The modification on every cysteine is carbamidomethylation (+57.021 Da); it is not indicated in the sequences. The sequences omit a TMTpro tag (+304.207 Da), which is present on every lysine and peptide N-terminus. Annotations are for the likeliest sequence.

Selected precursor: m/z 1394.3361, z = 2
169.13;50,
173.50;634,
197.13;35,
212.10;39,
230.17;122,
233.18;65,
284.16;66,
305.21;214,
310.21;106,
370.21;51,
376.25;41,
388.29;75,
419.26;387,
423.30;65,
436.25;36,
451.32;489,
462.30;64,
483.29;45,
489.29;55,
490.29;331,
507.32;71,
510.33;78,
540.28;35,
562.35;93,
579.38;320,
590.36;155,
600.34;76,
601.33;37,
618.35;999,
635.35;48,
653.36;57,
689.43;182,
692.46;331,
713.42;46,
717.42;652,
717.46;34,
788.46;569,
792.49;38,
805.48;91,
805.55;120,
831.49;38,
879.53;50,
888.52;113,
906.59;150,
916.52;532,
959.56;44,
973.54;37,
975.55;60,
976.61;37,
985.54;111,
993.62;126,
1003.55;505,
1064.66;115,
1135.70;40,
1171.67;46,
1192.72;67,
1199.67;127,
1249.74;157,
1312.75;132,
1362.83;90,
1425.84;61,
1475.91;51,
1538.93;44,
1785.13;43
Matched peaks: 451.32 (y1 +K), 579.38 (y2 +Q), 692.46 (y3 +L), 805.55 (y4 +L), 906.59 (y5 +T), 993.62 (y6 +S), 1064.66 (y7 +A), 1135.70 (y8 +A), 1192.72 (y9 +G), 1249.74 (y10 +G), 1362.83 (y11 +L), 1475.91 (y12 +L), 1785.13 (y15 +PVL), 419.26 (b1 +N), 490.29 (b2 +A), 618.35 (b3 +Q), 717.42 (b4 +V), 788.46 (b5 +A), 916.52 (b6 +Q), 1003.55 (b7 +S), 1199.67 (b9 +PV), 1312.75 (b10 +L), 1425.84 (b11 +L), 1538.93 (b12 +L), 562.35 (y2-NH3), 976.61 (y6-NH3), 600.34 (b3-H2O), 601.33 (b3-NH3), 985.54 (b7-H2O), 462.30 (a2), 590.36 (a3), 689.43 (a4), 888.52 (a6), 975.55 (a7), 1171.67 (a9), 169.13 (internal PV-CO), 197.13 (internal PV), 284.16 (internal SPV), 310.21 (internal PVL), 370.21 (internal AQVA), 423.30 (internal PVLL), 305.21 (intact tag)
Call: NAQVAQSPVLLLGGAASTLLQK (confidence 0.99)
Calculated monoisotopic mass: 2786.6515 Da; Intensity explained: 82%; Bonds covered: 20 of 21; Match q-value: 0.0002; Taxon: Rattus norvegicus; Residues the ladder does not order: P8-V9

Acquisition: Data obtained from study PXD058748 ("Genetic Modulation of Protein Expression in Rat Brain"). The sample was prepared from Rattus norvegicus. Protein cleavage by trypsin. Acquisition: HCD on Orbitrap Fusion.